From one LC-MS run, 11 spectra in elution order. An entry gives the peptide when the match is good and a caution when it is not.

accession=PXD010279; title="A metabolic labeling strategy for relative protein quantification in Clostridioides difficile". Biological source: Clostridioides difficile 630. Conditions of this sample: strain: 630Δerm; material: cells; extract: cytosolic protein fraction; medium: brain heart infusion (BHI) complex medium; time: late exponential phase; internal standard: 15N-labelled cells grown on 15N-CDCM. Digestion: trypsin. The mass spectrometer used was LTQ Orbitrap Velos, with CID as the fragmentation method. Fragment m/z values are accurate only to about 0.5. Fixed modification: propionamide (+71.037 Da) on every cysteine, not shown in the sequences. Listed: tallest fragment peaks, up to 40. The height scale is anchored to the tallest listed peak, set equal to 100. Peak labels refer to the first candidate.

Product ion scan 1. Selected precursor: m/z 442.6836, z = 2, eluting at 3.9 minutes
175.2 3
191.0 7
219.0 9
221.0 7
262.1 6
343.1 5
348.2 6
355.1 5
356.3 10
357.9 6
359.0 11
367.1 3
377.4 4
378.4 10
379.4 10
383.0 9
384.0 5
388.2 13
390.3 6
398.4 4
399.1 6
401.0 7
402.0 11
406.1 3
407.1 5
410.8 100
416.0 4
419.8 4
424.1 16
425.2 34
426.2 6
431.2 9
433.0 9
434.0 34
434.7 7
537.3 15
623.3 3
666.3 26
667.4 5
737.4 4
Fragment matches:
175.2 → y1
262.1 → y2
390.3 → y3
537.3 → y4
666.3 → y5
737.4 → y6
219.0 → b2
348.2 → b3
623.3 → b5
191.0 → a2
434.0 → precursor-H2O^2+
667.4 → y5 iso1
Potential peptides:
  M(ox)AEM(ox)QSR - 0.99

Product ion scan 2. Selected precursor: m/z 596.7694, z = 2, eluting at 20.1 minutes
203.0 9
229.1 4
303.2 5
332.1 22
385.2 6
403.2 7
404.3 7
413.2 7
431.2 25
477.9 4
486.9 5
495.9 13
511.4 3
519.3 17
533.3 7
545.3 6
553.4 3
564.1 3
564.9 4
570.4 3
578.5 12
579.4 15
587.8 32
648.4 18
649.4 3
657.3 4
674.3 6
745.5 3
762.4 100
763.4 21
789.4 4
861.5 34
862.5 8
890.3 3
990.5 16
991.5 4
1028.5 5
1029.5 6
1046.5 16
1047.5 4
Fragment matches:
303.2 → y3
404.3 → y4
519.3 → y5
648.4 → y6
762.4 → y7
861.5 → y8
990.5 → y9
495.9 → y9^2+
553.4 → y10^2+
203.0 → b2
332.1 → b3
431.2 → b4
545.3 → b5
674.3 → b6
789.4 → b7
890.3 → b8
1046.5 → b10
229.1 → y2-NH3
413.2 → b4-H2O
657.3 → b6-NH3
1028.5 → b10-H2O
1029.5 → b10-NH3
403.2 → a4
587.8 → precursor-H2O^2+
649.4 → y6 iso1
763.4 → y7 iso1
862.5 → y8 iso1
991.5 → y9 iso1
1047.5 → b10 iso1
Potential peptides:
  SDEVNEDTGVK - 0.99

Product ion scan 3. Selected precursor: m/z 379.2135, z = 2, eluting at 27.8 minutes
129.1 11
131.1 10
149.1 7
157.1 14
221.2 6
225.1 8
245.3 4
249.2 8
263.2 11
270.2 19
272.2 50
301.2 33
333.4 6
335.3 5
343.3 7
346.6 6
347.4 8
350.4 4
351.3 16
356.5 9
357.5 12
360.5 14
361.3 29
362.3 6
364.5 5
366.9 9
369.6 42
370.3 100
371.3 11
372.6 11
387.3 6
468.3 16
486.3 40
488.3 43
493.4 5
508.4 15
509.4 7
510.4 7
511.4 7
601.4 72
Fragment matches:
272.2 → y2
387.3 → y3
488.3 → y4
601.4 → y5
301.2 → y5^2+
157.1 → b2
270.2 → b3
486.3 → b5
468.3 → b5-H2O
129.1 → a2
343.3 → a4
370.3 → precursor-H2O^2+
Potential peptides:
  GVLTDPR - 0.99

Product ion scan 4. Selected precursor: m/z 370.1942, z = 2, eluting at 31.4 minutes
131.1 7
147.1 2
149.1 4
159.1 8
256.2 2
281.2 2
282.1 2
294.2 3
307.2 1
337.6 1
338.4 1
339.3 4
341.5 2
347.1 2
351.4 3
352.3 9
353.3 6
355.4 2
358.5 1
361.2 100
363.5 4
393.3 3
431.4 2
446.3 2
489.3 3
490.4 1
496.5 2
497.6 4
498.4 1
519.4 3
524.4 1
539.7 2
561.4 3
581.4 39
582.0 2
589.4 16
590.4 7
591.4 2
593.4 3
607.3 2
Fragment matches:
294.2 → y2
393.3 → y3
581.4 → y5
159.1 → b2
347.1 → b4
593.4 → b6
131.1 → a2
361.2 → precursor-H2O^2+
Potential peptides:
  GTGMVFK - 0.99

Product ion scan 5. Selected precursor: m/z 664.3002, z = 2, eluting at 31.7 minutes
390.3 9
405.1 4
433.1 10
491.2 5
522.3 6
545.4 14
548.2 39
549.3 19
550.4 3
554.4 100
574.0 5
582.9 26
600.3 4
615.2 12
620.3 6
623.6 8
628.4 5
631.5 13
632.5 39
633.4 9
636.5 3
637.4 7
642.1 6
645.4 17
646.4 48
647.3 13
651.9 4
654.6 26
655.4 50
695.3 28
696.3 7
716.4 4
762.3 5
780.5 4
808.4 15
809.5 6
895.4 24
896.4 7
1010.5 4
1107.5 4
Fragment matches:
390.3 → y4
491.2 → y5
548.2 → y6
695.3 → y7
808.4 → y8
895.4 → y9
1010.5 → y10
1107.5 → y11
554.4 → y11^2+
582.9 → y12^2+
433.1 → b4
780.5 → b7
545.4 → y11-H2O^2+
615.2 → b6-H2O
762.3 → b7-H2O
405.1 → a4
655.4 → precursor-H2O^2+
696.3 → y7 iso1
809.5 → y8 iso1
896.4 → y9 iso1
Potential peptides:
  YGPDSIM(ox)GTGSAR - 0.99

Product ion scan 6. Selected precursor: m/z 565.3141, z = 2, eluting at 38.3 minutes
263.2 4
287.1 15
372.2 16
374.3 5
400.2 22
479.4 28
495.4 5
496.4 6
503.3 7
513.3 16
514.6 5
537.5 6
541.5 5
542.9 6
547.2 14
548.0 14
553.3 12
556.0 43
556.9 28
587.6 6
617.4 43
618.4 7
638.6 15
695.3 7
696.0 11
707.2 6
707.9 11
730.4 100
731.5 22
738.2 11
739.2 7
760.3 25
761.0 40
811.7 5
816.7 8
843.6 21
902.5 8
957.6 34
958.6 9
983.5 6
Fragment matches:
374.3 → y3
503.3 → y4
617.4 → y5
730.4 → y6
843.6 → y7
957.6 → y8
479.4 → y8^2+
287.1 → b3
400.2 → b4
513.3 → b5
983.5 → b9
495.4 → b5-H2O
496.4 → b5-NH3
372.2 → a4
556.0 → precursor-H2O^2+
618.4 → y5 iso1
731.5 → y6 iso1
958.6 → y8 iso1
Potential peptides:
  TANIINENLK - 0.99

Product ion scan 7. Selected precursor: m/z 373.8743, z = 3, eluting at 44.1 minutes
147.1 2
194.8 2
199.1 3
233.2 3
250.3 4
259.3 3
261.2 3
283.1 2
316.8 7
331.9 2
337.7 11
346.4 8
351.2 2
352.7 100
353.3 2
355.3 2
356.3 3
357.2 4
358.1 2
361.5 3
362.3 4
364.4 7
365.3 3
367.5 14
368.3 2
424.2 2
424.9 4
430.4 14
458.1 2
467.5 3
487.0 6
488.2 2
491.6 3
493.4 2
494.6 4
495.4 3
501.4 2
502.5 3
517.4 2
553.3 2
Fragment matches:
517.4 → y4
430.4 → y7^2+
261.2 → b2
488.2 → b4
233.2 → a2
Potential peptides:
  M(ox)LNIDEIKK - 0.99

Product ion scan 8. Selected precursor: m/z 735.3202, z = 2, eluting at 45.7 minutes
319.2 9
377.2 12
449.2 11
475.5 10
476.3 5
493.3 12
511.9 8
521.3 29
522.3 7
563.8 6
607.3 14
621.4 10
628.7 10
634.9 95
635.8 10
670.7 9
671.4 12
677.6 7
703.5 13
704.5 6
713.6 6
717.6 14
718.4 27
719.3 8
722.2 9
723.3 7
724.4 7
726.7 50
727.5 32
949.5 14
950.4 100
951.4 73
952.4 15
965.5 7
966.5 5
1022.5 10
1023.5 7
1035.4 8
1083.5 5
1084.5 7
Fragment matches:
319.2 → y3
965.5 → y9
726.7 → precursor-H2O^2+
966.5 → y9 iso1
Potential peptides:
  M(ox)NNEGAFEELSGR - 0.60

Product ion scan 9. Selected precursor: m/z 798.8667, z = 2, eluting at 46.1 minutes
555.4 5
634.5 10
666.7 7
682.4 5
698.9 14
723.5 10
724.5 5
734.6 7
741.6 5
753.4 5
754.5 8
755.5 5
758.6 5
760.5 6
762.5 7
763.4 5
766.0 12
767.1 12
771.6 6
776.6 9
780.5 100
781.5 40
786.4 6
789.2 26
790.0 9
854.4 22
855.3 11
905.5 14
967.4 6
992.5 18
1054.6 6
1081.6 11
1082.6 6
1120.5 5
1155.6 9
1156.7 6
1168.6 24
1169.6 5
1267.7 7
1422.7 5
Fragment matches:
760.5 → y6
1168.6 → y9
1267.7 → y10
634.5 → y10^2+
698.9 → y11^2+
1422.7 → b12
1081.6 → y8 or b9
1169.6 → y9 iso1
Potential peptides:
  SLEVSCM(ox)DEEVIR - 0.90

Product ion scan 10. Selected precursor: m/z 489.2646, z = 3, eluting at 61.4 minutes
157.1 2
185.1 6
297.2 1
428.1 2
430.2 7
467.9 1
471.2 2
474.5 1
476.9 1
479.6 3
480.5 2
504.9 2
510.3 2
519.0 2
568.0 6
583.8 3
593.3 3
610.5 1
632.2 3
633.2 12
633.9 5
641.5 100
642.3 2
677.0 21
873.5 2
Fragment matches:
430.2 → y4
593.3 → y5
568.0 → y10^2+
641.5 → y11^2+
677.0 → y12^2+
185.1 → b2
873.5 → b8
633.2 → y11-NH3^2+
Potential peptides:
  IAFDKINAYGTPR - 0.99

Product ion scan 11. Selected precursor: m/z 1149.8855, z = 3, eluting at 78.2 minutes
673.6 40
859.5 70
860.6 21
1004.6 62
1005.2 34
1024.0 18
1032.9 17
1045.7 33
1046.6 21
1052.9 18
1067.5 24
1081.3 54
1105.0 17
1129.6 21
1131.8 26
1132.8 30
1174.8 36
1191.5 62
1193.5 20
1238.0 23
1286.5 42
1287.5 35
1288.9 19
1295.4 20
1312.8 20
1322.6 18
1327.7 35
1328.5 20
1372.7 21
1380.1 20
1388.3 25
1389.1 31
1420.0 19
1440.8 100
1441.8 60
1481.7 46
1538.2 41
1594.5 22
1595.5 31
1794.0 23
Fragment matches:
673.6 → y5
859.5 → y6
1045.7 → y8
1174.8 → y9
1794.0 → y14
1004.6 → y16^2+
1191.5 → y19^2+
1420.0 → y23^2+
1067.5 → b9
1327.7 → b11
1440.8 → b12
1081.3 → b18^2+
1295.4 → b22^2+
1388.3 → b23^2+
1538.2 → b25^2+
1594.5 → b26^2+
860.6 → y6 iso1
1046.6 → y8 iso1
1328.5 → b11 iso1
1441.8 → b12 iso1
Potential peptides:
  M(ox)AYEVDLDNPYITLDNNYIESVWWILNK - 0.90